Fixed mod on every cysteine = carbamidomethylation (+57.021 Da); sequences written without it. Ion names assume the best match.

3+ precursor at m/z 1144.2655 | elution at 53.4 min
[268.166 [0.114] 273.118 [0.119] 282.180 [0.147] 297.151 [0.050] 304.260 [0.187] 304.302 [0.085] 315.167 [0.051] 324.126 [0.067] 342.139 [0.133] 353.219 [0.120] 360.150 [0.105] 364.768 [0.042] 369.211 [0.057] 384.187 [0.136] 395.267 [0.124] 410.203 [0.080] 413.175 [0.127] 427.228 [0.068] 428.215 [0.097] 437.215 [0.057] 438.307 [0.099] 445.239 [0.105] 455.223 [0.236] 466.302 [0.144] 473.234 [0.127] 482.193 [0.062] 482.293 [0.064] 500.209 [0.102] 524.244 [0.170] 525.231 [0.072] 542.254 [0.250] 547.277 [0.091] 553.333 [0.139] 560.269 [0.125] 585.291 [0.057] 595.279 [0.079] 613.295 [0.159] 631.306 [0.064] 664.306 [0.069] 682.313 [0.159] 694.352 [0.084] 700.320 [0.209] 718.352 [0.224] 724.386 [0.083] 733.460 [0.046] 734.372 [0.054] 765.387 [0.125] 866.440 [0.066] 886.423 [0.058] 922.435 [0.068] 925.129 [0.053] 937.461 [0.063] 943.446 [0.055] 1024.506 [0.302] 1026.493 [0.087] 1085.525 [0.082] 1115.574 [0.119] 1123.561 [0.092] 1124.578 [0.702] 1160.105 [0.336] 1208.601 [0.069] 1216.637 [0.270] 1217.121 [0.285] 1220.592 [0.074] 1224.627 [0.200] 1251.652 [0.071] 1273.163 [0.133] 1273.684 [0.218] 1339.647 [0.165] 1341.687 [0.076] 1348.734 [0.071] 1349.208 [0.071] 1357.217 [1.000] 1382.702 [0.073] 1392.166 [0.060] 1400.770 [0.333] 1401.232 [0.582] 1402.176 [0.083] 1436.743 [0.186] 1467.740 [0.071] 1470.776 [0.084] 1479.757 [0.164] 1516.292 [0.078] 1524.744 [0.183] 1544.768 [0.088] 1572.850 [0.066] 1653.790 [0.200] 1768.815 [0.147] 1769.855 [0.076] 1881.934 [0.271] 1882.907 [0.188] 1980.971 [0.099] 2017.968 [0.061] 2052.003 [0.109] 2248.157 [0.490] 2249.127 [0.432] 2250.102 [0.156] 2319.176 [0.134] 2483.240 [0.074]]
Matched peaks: 547.277: y5 | 694.352: y6 | 765.387: y7 | 866.440: y8 | 937.461: y9 | 1024.506: y10 | 1123.561: y11 | 1224.627: y12 | 1339.647: y13 | 1467.740: y14 | 734.372: y14²⁺ | 1524.744: y15 | 1653.790: y16 | 1768.815: y17 | 1881.934: y18 | 1980.971: y19 | 2052.003: y20 | 2248.157: y22 | 1124.578: y22²⁺ | 2319.176: y23 | 1160.105: y23²⁺ | 1216.637: y24²⁺ | 1273.163: y25²⁺ | 1357.217: y27²⁺ | 1479.757: y30²⁺ | 473.234: b6 | 560.269: b7 | 631.306: b8 | 886.423: b11 | 1115.574: y22-H2O²⁺ | 1348.734: y27-NH3²⁺ | 1470.776: y30-H2O²⁺ | 384.187: b5-H2O | 455.223: b6-H2O | 542.254: b7-H2O | 613.295: b8-H2O | 700.320: b9-H2O | 445.239: a6 | 268.166: int APV | 273.118: int SGGA | 282.180: int PAL | 315.167: int EGK | 369.211: int SPAL | 395.267: int PALL | 466.302: int PALLA
Top hit: SLSGGASASPALLAPVAVLDEGKDTVSATAFSLDGR 0.99
Elemental formula: C148H244N40O53
Precursor mass error: +3.5 ppm
Explained intensity: 56%
Backbone bonds with an ion: 24 of 35
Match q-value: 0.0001
Taxon: Toxoplasma gondii
Measured neutral mass: 3429.775 Da
Order not shown by the fragments: S1-A6, P10-A11, P15-V16, S32-R36

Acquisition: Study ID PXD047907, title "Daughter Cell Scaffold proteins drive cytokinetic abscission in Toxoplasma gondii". Sample source (organism): Toxoplasma gondii GT1. Sample conditions: material: tachyzoites. Digestion: trypsin. Run on Q Exactive.